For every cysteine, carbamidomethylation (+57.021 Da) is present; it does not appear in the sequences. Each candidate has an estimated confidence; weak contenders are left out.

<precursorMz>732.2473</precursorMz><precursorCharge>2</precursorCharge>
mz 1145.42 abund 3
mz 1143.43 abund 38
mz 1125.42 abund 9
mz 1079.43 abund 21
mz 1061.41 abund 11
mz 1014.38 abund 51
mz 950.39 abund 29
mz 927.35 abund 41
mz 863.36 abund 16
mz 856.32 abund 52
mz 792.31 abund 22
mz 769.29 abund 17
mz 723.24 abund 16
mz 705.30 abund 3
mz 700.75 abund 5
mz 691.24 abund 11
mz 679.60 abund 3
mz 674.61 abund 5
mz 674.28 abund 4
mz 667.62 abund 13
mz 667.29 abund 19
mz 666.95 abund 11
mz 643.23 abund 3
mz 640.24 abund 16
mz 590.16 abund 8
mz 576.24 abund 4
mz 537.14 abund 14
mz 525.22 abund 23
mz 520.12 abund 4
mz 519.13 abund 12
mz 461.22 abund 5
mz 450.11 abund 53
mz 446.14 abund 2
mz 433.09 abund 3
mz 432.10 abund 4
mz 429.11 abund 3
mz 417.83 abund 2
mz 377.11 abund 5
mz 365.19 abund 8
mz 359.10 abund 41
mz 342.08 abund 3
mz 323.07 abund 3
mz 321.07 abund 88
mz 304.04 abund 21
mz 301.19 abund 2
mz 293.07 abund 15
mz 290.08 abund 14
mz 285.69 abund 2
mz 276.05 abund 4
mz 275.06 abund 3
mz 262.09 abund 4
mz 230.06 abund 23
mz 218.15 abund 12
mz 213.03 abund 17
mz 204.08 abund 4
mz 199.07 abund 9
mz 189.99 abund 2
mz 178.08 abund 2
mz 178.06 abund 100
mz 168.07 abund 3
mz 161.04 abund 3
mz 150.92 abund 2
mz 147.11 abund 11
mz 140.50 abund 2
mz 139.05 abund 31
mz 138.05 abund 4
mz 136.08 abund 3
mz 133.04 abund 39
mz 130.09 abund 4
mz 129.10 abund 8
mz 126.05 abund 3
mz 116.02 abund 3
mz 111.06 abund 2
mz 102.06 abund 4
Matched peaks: 147.11 (y1 +K), 218.15 (y2 +A), 365.19 (y3 +M[Oxidation]), 525.22 (y4 +C), 640.24 (y5 +D), 769.29 (y6 +E), 856.32 (y7 +S), 927.35 (y8 +A), 1014.38 (y9 +S), 1143.43 (y10 +E), 321.07 (b2 +CC), 450.11 (b3 +E), 537.14 (b4 +S), 129.10 (y1-18), 130.09 (y1-17), 301.19 (y3-64), 461.22 (y4-64), 576.24 (y5-64), 792.31 (y7-64), 863.36 (y8-64), 950.39 (y9-64), 1079.43 (y10-64), 1125.42 (y10-18), 643.23 (y11-18^2), 432.10 (b3-18), 519.13 (b4-18), 590.16 (b5-18), 133.04 (a1), 293.07 (a2), 723.24 (precursor-18^2), 262.09 (CE-28 internal), 290.08 (CE internal), 359.10 (CES-18 internal), 377.11 (CES internal), 102.06 (imm(E))
Peptide candidates:
- CCESASEDCM[Oxidation]AK (prob. 0.99)
Elemental formula: C52H86N16O25S4
Theoretical neutral mass: 1462.4833 Da
Mass error: -2.2 ppm
Matched intensity: 67%
Cleavages seen: 10 of 11
Stretches of unproven order: none

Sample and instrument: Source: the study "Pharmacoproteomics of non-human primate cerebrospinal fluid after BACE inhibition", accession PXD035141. Source organism: Macaca mulatta. Enzyme used for proteolysis: trypsin. Instrument used: Q Exactive. Fragmentation used: HCD.